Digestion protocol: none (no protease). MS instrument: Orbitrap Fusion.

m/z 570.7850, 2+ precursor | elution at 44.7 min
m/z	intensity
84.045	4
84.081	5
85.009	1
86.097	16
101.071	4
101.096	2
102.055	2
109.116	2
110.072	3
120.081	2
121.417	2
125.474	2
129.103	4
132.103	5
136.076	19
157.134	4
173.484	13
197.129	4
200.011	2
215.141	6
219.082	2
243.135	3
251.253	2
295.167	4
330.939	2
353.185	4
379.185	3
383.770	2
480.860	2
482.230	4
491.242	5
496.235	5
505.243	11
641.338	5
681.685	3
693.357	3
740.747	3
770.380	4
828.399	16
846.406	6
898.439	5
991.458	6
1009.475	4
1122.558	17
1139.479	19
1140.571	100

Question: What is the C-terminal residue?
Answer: The residue is leucine or isoleucine (L/I).

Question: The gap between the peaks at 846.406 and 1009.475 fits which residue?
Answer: The gap comes to 163.069. The residue that fits is tyrosine (Y), residue mass 163.063.

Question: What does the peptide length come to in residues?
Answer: Its length is 9 residues.

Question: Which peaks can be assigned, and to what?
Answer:
| m/z | ion |
|---|---|
| 84.05 | E-H2O immonium |
| 84.08 | K-NH3 immonium |
| 86.10 | L/I immonium |
| 101.07 | Q immonium |
| 102.06 | a1 |
| 132.10 | y1 |
| 136.08 | Y immonium |
| 215.14 | a2 |
| 243.14 | b2 |
| 295.17 | y2 |
| 353.19 | b3-H2O |
| 379.19 | b6-H2O++ |
| 482.23 | b4-H2O |
| 496.24 | b8-H2O++ |
| 505.24 | b8++ |
| 641.34 | y5 |
| 770.38 | y6 |
| 828.40 | b7-H2O |
| 846.41 | b7 |
| 898.44 | y7 |
| 991.46 | b8-H2O |
| 1009.48 | b8 |
| 1140.57 | precursor |

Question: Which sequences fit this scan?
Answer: ELQEKM(ox)AYL
Probability: 99%

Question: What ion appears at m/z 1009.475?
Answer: Ion: b8. m/z: 1009.475. Corresponds to the first 8 residues (ELQEKMAY), charge 1+.